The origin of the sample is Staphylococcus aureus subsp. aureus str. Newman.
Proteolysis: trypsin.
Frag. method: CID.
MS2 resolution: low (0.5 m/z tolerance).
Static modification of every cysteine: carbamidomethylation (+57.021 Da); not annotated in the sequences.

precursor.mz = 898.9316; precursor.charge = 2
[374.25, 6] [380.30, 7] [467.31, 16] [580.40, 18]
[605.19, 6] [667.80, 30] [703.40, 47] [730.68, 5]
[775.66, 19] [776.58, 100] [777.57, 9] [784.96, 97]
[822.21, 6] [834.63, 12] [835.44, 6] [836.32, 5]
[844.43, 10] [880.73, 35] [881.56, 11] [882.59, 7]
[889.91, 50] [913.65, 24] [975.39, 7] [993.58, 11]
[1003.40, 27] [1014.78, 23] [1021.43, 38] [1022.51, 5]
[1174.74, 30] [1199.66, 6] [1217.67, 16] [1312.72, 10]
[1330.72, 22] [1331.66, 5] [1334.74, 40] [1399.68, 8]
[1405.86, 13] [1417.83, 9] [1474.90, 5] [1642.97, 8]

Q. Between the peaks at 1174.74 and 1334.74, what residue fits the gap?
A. The gap amounts to 160.00; the matching residue is cysteine (C) with carbamidomethylation at residue mass 160.03.

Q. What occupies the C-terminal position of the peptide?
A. The residue is lysine (K).

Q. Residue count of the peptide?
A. Its length is 16 residues.

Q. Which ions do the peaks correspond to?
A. 380.30 (y4); 467.31 (y5 +S); 580.40 (y6 +L); 776.58 (y8 +PV); 913.65 (y9 +H); 1014.78 (y10 +T); 1174.74 (y11 +C); 1334.74 (y12 +C); 667.80 (y12²⁺); 1405.86 (y13 +A); 703.40 (y13²⁺); 784.96 (y14²⁺ +Y); 834.63 (y15²⁺ +V); 1021.43 (b8); 1217.67 (b10 +PV); 1330.72 (b11 +L); 1417.83 (b12 +S); 1474.90 (b13 +G); 1642.97 (b15 +PA); 822.21 (b15²⁺); 374.25 (b3-H2O); 605.19 (b5-H2O); 1003.40 (b8-H2O); 1199.66 (b10-H2O); 1312.72 (b11-H2O); 1399.68 (b12-H2O); 993.58 (a8); 889.91 (parent-H2O²⁺); 777.57 (y8 13C); 1022.51 (b8 13C); 1331.66 (b11 13C)

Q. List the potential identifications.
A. EVYACCTHPVLSGPAK[Label:13C(6)15N(2)], probability 99%

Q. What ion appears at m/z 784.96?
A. The signal at m/z 784.96 is annotated y14²⁺: the last 14 residues (YACCTHPVLSGPAK), charge 2+.

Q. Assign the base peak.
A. mz=776.58; ion=y8; description=the last 8 residues (PVLSGPAK), charge 1+